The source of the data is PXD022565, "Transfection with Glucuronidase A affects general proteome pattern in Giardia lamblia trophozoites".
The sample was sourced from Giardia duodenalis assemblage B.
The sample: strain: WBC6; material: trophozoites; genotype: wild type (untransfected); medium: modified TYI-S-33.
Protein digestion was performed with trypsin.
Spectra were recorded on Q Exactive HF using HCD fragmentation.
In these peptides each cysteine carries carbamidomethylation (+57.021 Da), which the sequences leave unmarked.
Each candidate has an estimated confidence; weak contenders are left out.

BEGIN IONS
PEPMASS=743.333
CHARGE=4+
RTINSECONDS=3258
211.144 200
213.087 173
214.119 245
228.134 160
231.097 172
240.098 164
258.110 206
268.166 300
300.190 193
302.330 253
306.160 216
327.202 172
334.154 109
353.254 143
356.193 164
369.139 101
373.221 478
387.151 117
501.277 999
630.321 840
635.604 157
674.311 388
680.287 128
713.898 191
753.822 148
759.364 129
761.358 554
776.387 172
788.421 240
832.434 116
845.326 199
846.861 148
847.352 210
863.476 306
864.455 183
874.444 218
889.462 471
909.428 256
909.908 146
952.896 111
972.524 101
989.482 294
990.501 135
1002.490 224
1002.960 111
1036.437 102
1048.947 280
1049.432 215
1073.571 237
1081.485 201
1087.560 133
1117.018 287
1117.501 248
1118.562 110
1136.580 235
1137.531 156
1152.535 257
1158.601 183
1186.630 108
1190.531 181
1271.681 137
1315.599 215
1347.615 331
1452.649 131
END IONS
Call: SSTEWFASAWHDIHYYDIMEGAPTR 99%
Modifications: none
Elemental formula: C135H184N34O41S
Explained intensity: 47%
Backbone bonds with an ion: 13 of 24
Protein: Vacuolar protein sorting/targeting protein VPS26 (QR46_4649, A0A132NMS1)
Location: 252-276
Taxon: Giardia duodenalis
Neutral mass: 2969.303 Da
Residues whose order the peaks leave open: S1-W5, S8-W10, H11-I13, G21-A22, P23-R25
Matched peaks: 213.087 internal TE-18 | 214.119 y4-17^2 | 231.097 internal TE | 258.110 b3-18 | 306.160 internal WF-28 | 334.154 internal WF | 356.193 y3-17 | 373.221 y3 | 387.151 b4-18 | 501.277 y5 | 630.321 y6 | 761.358 y7 | 874.444 y8 | 909.428 y15^2 | 909.908 b15^2 | 989.482 y9 | 1048.947 b17^2 | 1081.485 y18^2 | 1117.018 y19^2 | 1152.535 y10 | 1190.531 y20^2 | 1315.599 y11 | 1452.649 y12